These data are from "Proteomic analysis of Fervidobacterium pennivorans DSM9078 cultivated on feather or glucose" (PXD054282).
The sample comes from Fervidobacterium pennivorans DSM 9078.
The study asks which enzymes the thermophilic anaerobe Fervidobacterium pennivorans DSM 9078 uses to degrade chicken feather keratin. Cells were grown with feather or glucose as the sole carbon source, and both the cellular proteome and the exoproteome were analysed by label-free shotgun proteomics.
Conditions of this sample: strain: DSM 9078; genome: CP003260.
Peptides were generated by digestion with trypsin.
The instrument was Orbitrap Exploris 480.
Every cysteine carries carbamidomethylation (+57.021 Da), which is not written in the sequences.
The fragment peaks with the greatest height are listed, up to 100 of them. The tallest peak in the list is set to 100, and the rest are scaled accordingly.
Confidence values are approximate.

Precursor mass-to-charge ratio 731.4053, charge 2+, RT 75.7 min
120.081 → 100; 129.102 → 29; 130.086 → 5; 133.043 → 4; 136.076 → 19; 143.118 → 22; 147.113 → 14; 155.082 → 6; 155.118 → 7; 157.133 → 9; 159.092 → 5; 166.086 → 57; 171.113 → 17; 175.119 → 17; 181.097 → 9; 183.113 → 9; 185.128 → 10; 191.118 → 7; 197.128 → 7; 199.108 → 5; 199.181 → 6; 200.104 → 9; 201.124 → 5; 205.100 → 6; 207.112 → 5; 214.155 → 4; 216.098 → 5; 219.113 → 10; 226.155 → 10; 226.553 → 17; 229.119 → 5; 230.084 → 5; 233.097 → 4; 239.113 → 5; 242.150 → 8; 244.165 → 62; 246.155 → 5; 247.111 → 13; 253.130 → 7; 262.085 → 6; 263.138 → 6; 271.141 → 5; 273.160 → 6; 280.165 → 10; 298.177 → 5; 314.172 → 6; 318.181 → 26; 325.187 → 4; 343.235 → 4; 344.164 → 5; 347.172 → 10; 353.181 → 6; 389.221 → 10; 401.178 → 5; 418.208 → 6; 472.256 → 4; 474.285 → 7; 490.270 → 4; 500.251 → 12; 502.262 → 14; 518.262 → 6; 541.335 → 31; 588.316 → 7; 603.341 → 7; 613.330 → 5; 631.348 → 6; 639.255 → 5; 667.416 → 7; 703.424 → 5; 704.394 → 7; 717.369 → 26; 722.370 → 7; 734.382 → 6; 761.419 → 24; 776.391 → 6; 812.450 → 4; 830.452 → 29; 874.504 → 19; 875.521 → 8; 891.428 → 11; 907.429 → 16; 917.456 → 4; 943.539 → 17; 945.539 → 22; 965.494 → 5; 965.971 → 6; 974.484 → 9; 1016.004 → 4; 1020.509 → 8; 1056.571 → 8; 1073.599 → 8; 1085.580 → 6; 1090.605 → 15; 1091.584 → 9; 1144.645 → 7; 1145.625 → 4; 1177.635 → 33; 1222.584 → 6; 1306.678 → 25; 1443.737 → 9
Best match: GIFAQAIGYPTVPK
Certainty: 99%
Lower-ranked matches: none found
Theoretical neutral mass: 1460.8028 Da | Precursor mass error: -4.6 ppm | Share of listed intensity explained: 44% | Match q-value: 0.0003 | Measured neutral mass: 1460.796 Da
Annotated peaks:
* 120.081 = F immonium
* 129.102 = y1-H2O
* 130.086 = y1-NH3
* 136.076 = Y immonium
* 143.118 = a2
* 147.113 = y1
* 171.113 = b2
* 226.155 = y2-H2O
* 242.150 = int(AIG)
* 244.165 = y2
* 271.141 = int(AQA)
* 280.165 = int(PTV-H2O)
* 298.177 = int(PTV)
* 318.181 = b3
* 343.235 = y3
* 347.172 = int(FAQ)
* 389.221 = b4
* 418.208 = int(FAQA)
* 500.251 = b5-NH3
* 541.335 = y5
* 588.316 = b6
* 704.394 = y6
* 761.419 = y7
* 874.504 = y8
* 945.539 = y9
* 1056.571 = y10-NH3
* 1073.599 = y10
* 1144.645 = y11